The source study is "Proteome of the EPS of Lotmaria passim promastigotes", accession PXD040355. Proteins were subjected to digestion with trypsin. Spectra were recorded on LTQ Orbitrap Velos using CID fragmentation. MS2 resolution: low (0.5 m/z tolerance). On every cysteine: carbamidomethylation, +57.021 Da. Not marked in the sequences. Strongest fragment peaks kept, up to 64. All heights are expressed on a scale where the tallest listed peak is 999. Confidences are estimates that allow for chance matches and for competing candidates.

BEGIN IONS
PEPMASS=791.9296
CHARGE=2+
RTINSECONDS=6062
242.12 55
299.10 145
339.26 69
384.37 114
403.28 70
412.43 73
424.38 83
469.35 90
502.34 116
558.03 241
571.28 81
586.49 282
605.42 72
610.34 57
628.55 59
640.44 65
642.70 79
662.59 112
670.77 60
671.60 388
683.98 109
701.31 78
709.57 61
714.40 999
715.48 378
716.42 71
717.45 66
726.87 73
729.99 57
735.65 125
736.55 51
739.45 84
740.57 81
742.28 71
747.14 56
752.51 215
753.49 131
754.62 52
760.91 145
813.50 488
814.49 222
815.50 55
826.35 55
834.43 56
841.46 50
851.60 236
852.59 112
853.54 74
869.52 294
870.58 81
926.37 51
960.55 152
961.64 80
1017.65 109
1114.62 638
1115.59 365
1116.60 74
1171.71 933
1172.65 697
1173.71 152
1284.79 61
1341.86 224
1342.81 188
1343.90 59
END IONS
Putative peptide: IQGIGPGFVPDVLDR (confidence 0.99)
Modified residues: none | Chemical formula: C72H115N19O21 | Calculated monoisotopic mass: 1581.8515 Da | Error: -4.3 ppm | Intensity explained: 80% | Backbone bonds with an ion: 11 of 14 | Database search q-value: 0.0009 | Precursor neutral mass: 1581.845 Da
Peak annotations: 242.12 = b2+ | 299.10 = b3+ | 384.37 = a4+ | 403.28 = y3+ | 412.43 = b4+ | 469.35 = b5+ | 502.34 = y4+ | 558.03 = y10++ | 586.49 = y11++ | 605.42 = b7-H2O+ | 662.59 = y13-H2O++ | 671.60 = y13++ | 714.40 = y6+ | 715.48 = y6+ isotope | 735.65 = y14++ | 752.51 = b8-H2O+ | 753.49 = b8-H2O+ isotope | 813.50 = y7+ | 814.49 = y7+ isotope | 841.46 = a9+ | 851.60 = b9-H2O+ | 852.59 = b9-H2O+ isotope | 869.52 = b9+ | 870.58 = b9+ isotope | 960.55 = y8+ | 961.64 = y8+ isotope | 1017.65 = y9+ | 1114.62 = y10+ | 1115.59 = y10+ isotope | 1171.71 = y11+ | 1172.65 = y11+ isotope | 1284.79 = y12+ | 1341.86 = y13+ | 1342.81 = y13+ isotope